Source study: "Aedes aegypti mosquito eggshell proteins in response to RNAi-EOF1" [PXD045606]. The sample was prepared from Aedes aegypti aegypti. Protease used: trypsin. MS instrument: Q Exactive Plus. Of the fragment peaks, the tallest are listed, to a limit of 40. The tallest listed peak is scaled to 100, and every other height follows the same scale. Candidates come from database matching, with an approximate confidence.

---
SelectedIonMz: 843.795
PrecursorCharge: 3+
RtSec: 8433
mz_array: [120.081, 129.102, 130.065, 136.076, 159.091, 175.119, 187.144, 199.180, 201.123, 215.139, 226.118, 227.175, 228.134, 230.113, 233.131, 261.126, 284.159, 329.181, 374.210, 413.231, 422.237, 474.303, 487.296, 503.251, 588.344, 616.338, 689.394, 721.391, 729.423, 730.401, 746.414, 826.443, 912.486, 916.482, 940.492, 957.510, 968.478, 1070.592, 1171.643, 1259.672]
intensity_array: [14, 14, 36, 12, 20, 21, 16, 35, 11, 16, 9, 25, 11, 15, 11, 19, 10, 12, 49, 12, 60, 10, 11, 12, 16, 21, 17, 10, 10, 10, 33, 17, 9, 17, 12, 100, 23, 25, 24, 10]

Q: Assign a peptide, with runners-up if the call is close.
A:
1. ILM[Oxidation]IELDKWTVTLNPGTNSIVR 99%

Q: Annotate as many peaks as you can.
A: immonium W (159.091) | y1 (175.119) | int. TL-CO (187.144) | a2 (199.180) | int. TV (201.123) | int. TL (215.139) | b2 (227.175) | int. LN (228.134) | int. LM[Oxidation]-CO (233.131) | int. LM[Oxidation] (261.126) | int. TLN (329.181) | b3 (374.210) | y8-H2O^2+ (413.231) | y8^2+ (422.237) | y4 (474.303) | b4 (487.296) | int. LM[Oxidation]IE (503.251) | y5 (588.344) | b5 (616.338) | y6 (689.394) | b12-H2O^2+ (721.391) | b6 (729.423) | b12^2+ (730.401) | y7 (746.414) | b7-H2O (826.443) | b16-NH3^2+ (912.486) | y9-NH3 (940.492) | y9 (957.510) | y10 (1070.592) | y11 (1171.643) | b10 (1259.672)

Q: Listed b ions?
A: b2, b3, b4, b5, b6, b10 and b12.

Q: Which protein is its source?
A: AAEL013498-PA (PPO1, Q16IY9), residues 525 to 546; number of other genes with the same peptide: 1.